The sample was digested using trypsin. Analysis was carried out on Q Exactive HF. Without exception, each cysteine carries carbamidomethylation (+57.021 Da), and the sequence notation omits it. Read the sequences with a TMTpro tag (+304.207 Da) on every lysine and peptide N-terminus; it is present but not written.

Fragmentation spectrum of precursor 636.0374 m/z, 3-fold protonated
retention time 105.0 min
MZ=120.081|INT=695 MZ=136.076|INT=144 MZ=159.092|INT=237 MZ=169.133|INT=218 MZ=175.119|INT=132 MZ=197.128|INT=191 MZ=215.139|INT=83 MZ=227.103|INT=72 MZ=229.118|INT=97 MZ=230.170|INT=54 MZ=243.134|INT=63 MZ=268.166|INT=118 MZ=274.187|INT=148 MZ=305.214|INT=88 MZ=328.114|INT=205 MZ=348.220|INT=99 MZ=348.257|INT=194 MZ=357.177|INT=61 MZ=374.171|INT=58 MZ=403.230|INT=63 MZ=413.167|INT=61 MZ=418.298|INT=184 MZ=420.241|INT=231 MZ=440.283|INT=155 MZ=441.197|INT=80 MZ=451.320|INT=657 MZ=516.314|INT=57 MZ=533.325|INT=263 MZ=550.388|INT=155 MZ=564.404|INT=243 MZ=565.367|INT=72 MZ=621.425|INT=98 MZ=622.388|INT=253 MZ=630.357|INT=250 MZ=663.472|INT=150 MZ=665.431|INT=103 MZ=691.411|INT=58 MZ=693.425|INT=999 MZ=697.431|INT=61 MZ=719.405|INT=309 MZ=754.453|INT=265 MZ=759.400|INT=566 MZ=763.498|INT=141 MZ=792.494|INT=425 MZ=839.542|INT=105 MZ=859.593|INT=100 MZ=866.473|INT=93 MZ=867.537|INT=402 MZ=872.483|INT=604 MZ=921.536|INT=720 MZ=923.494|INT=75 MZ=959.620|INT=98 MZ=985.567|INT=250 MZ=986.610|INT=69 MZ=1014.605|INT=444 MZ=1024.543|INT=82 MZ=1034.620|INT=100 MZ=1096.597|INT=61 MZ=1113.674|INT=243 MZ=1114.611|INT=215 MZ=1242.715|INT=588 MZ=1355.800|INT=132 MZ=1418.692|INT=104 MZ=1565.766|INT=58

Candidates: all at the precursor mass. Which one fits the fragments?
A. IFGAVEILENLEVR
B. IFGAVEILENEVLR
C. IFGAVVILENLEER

Option A: IFGAVEILENLEVR. Tally of matched b and y ions: 16 for A, 14 for B and 7 for C.

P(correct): 0.99
Fragment matches:
  120.081 imm. F
  175.119 y1
  215.139 internal EI-CO
  229.118 internal VE
  243.134 internal EI
  274.187 y2
  305.214 tag ion
  357.177 internal LEN
  403.230 y3
  418.298 b1
  516.314 y4
  565.367 b2
  622.388 b3
  630.357 y5
  665.431 a4
  693.425 b4
  759.400 y6
  792.494 b5
  872.483 y7
  921.536 b6
  985.567 y8
  1034.620 b7
  1096.597 y9-H2O
  1114.611 y9